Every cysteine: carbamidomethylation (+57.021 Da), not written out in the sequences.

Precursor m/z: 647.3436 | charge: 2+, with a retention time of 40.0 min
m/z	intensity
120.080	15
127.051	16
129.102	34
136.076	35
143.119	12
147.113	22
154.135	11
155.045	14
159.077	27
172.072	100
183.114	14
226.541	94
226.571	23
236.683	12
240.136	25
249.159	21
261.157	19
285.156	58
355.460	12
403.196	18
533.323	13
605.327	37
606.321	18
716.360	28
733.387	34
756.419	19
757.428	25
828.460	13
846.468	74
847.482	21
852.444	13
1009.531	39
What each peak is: y1 +K at 147.11; y2 +N at 261.16; y6 at 605.33; y7 +Q at 733.39; y8 +L at 846.47; y9 +Y at 1009.53; b2 +GN at 172.07; b3 +L at 285.16; y1-H2O at 129.10; y7-NH3 at 716.36; y8-H2O at 828.46; b2-NH3 at 155.05; Y immonium at 136.08
Peptide: GNLYLQSSGLNK
Estimated probability: 0.99
Modified residues: none | Chemical formula: C56H92N16O19 | Theoretical neutral mass: 1292.6725 Da | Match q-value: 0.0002 | Order not fixed by the main ion series: G1-N2, S7-L10

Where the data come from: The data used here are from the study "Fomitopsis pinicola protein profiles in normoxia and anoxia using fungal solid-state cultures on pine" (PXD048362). Taxon: Fomitopsis pinicola. Protein digestion was performed with trypsin. The mass spectrometer was Orbitrap Exploris 480.